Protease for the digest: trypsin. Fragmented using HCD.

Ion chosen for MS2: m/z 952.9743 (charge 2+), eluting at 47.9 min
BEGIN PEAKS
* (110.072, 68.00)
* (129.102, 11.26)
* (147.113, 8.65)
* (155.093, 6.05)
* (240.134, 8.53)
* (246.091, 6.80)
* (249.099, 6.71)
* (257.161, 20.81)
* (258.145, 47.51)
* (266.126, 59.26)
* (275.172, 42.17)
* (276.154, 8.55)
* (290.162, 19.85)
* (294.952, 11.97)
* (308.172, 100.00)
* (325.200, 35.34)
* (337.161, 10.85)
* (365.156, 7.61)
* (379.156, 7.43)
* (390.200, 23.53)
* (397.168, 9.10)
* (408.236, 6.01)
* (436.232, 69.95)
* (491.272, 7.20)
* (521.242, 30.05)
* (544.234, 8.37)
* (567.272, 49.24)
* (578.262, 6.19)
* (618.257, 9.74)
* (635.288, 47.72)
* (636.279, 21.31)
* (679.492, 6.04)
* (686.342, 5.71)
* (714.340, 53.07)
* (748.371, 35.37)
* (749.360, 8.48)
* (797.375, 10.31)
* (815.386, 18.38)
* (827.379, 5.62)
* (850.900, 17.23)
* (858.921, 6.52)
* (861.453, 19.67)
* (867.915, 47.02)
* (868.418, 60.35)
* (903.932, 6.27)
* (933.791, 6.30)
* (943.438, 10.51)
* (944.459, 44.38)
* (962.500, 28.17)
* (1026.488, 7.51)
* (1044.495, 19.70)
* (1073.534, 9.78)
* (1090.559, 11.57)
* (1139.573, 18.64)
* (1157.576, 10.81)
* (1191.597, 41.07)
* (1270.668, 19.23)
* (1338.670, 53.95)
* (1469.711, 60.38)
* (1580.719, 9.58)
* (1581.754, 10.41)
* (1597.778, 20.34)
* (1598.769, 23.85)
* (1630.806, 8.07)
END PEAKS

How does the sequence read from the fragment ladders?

The 2+ precursor ion, m/z 952.9743, has neutral mass 1903.934 Da.

Beginning at water plus a proton (19.018), read the y ions from the C-terminus:
y1 147.113: +128.095 = K
y2 275.172: +128.059 = Q
y3 390.200: +115.028 = D
y4 521.242: +131.042 = M
y5 635.288: +114.046 = N
y6 748.371: +113.083 = L/I
y7 861.453: +113.082 = L/I
y8 962.500: +101.047 = T
y9 1090.559: +128.059 = Q
y10 1191.597: +101.038 = T
y11 1338.670: +147.073 = F
y12 1469.711: +131.041 = M
y13 1597.778: +128.067 = Q
Delta mass, final y ion to intact peptide (MH+): 307.16 = a gap that this step does not resolve

b series from the N-terminal end, starting value H+ (1.007):
b 308.172: +307.165 = a gap that this step does not resolve
b 436.232: +128.060 = Q
b 567.272: +131.040 = M
b 714.340: +147.068 = F
b 815.386: +101.046 = T
b 943.438: +128.052 = Q
b 1044.495: +101.057 = T
b 1157.576: +113.081 = L/I
b 1270.668: +113.092 = L/I

So far the sequence reads {307.165}QMFTQTLLNMDQK, with masses in place of the unread parts. Leu and Ile weigh the same, so both are written L.

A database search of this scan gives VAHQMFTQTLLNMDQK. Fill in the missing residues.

Gap 307.165 -> VAH (307.164)
Calculated mass 1903.928 Da; observed 1903.934 Da.

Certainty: confident, 99%
Matched peaks: 110.072 -> imm(H), 129.102 -> y1-H2O, 147.113 -> y1, 246.091 -> internal NM, 257.161 -> y2-H2O, 258.145 -> y2-NH3, 266.126 -> internal HQ, 275.172 -> y2, 290.162 -> b3-H2O, 308.172 -> b3, 337.161 -> internal AHQ, 390.200 -> y3, 397.168 -> internal HQM, 408.236 -> a4, 436.232 -> b4, 521.242 -> y4, 544.234 -> internal HQMF, 567.272 -> b5, 618.257 -> y5-NH3, 635.288 -> y5, 686.342 -> a6, 714.340 -> b6, 748.371 -> y6, 749.360 -> b13-H2O 2+, 797.375 -> b7-H2O, 815.386 -> b7, 858.921 -> y14-H2O 2+, 861.453 -> y7, 867.915 -> y14 2+, 868.418 -> y14 2+ isotope, 943.438 -> b8, 944.459 -> p-NH3 2+, 962.500 -> y8, 1026.488 -> b9-H2O, 1044.495 -> b9, 1073.534 -> y9-NH3, 1090.559 -> y9, 1139.573 -> b10-H2O, 1157.576 -> b10, 1191.597 -> y10, 1270.668 -> b11, 1338.670 -> y11, 1469.711 -> y12, 1597.778 -> y13, 1598.769 -> y13 isotope